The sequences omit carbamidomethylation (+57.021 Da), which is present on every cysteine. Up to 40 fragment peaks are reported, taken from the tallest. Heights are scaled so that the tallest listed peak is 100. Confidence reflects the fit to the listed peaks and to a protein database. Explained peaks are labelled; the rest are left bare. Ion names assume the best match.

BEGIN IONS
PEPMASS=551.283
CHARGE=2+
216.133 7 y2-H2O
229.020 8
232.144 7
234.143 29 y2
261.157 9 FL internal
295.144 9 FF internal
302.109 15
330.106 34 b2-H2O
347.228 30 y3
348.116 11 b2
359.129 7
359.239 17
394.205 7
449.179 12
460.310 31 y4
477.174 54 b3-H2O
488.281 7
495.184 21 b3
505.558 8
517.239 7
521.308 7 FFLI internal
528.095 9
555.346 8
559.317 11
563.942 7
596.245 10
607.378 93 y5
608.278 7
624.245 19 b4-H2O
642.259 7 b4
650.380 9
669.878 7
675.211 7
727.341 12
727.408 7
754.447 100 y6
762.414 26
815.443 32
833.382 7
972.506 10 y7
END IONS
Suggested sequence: EW[Dioxidation]FFLISK - 75%; EW[Dioxidation]FFLLSK - 10%
I/L variants: identical fragment masses.
Precursor neutral mass: 1100.551 Da

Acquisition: Organism(s): Mus musculus. Sample conditions: treatment: proximity-dependent biotinylation of Lima1 interactors; extract: anti-biotin antibody enrichment of biotinylated peptides. Proteolysis: trypsin. Mass spectrometer: timsTOF Pro. Where isotope peaks gave a fragment's charge, it was converted to its singly charged m/z.